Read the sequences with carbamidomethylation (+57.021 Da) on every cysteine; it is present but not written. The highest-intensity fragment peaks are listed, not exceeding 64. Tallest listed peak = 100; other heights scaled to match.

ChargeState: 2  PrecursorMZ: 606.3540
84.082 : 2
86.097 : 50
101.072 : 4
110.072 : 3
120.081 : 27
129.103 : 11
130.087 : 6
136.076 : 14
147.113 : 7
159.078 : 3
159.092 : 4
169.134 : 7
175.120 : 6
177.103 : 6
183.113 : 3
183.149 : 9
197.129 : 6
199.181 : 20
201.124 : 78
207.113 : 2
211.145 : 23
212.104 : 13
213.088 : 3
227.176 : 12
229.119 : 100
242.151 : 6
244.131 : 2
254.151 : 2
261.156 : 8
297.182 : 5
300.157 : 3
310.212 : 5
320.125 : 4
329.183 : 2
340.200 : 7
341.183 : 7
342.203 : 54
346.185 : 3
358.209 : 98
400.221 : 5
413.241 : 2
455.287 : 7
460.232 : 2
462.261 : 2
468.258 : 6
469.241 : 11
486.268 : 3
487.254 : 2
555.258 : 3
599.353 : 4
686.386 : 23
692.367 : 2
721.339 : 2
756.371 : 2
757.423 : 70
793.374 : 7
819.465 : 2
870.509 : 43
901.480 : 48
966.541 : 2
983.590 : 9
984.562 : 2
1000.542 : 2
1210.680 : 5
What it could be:
- DLLIASLQPNK: high
Modifications: none | Theoretical neutral mass: 1210.6921 Da | Taxon: Sordaria macrospora | Precursor neutral mass: 1210.693 Da
Ion assignments: 84.082 imm K-NH3 | 86.097 imm L/I | 101.072 imm Q | 129.103 y1-H2O | 130.087 y1-NH3 | 147.113 y1 | 159.078 AS internal | 199.181 LL-CO internal | 201.124 a2 | 212.104 PN internal | 227.176 LL internal | 229.119 b2 | 242.151 LQ internal | 244.131 y2-NH3 | 261.156 y2 | 329.183 SLQ internal | 340.200 y3-H2O | 341.183 y3-NH3 | 342.203 b3 | 358.209 y3 | 400.221 ASLQ internal | 455.287 b4 | 468.258 y4-H2O | 469.241 y4-NH3 | 486.268 y4 | 599.353 y5 | 686.386 y6 | 757.423 y7 | 870.509 y8 | 983.590 y9

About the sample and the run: In terms of species, the sample is from Sordaria macrospora. Protease for the digest: trypsin. Note that the instrument was Q Exactive HF. The peak lists were processed by MaxQuant, which moves fragments of known charge to their 1+ m/z.